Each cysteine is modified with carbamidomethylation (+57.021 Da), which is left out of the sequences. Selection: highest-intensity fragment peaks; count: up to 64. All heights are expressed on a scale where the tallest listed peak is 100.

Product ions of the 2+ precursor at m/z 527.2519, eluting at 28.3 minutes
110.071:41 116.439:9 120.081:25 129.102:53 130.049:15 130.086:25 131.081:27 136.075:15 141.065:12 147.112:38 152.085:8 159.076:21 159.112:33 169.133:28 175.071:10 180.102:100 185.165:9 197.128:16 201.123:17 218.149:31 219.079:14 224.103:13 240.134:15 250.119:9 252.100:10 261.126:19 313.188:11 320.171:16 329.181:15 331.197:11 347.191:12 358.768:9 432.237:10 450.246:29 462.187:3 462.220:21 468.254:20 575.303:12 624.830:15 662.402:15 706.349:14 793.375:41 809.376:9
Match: IM(ox)SMIDEAK
Estimated probability: 99%
Mods: oxidation on M2
Theoretical neutral mass: 1052.4882 Da
Precursor mass error: +1.0 ppm
Backbone bonds with an ion: 7 of 8
Source protein: Apolipoprotein A-I (Apoa1, P04639)
Peak assignments:
129.102  y1-H2O
793.375  y7
147.112  y1
218.149  y2
130.086  y1-NH3
462.220  y4
261.126  b2
201.123  y2-NH3
197.128  b2-CH4SO
329.181  y3-H2O
706.349  y6
347.191  y3
575.303  y5

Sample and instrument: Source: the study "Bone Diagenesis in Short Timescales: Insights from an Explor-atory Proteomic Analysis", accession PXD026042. The analysed material came from Rattus rattus. Exploratory bottom-up proteomics of rat limb bones to see how post-mortem conditions affect bone protein decay over short forensic timescales. Whole carcasses and excised fleshed limbs were exposed on a plastic surface, and defleshed bones were buried in soil. Samples were retrieved at intervals over 28 weeks, with 0-week controls. The sample: material: limb bone; extract: acid-insoluble guanidine hydrochloride extract. Proteins were cut into peptides with trypsin. The measurements were made on Q Exactive HF.